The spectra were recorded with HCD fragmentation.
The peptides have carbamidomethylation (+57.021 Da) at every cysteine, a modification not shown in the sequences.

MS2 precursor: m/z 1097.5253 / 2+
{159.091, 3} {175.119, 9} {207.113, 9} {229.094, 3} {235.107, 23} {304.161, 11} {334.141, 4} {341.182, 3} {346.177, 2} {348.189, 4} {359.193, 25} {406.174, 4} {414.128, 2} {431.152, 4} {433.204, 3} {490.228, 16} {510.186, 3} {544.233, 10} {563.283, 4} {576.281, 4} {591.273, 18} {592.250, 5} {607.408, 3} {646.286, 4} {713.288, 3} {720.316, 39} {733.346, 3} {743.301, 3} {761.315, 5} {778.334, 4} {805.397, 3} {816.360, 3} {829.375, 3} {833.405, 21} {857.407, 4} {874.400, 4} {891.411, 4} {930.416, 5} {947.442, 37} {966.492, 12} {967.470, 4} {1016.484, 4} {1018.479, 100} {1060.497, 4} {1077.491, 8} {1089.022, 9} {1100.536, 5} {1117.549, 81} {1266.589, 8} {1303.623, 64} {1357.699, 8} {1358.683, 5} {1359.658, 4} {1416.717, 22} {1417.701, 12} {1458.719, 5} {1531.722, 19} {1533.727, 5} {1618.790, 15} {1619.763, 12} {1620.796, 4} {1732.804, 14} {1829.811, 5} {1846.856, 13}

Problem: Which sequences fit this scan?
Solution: SFINNSDLWVANIETGEER (confidence 0.99)

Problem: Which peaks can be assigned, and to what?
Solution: 159.091 imm W, 175.119 y1, 207.113 a2, 229.094 internal NN, 235.107 b2, 304.161 y2, 348.189 b3, 431.152 internal NNSD, 433.204 y3, 490.228 y4, 576.281 b5, 591.273 y5, 646.286 b6-17, 720.316 y6, 761.315 b7-17, 778.334 b7, 816.360 y7-17, 833.405 y7, 874.400 b8-17, 891.411 b8, 930.416 y8-17, 947.442 y8, 1018.479 y9, 1077.491 b9, 1089.022 parent-17^2+, 1100.536 y10-17, 1117.549 y10, 1303.623 y11, 1416.717 y12, 1531.722 y13, 1618.790 y14, 1732.804 y15, 1829.811 y16-17, 1846.856 y16

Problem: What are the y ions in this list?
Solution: y1, y2, y3, y4, y5, y6, y7, y8, y9, y10, y11, y12, y13, y14, y15 and y16.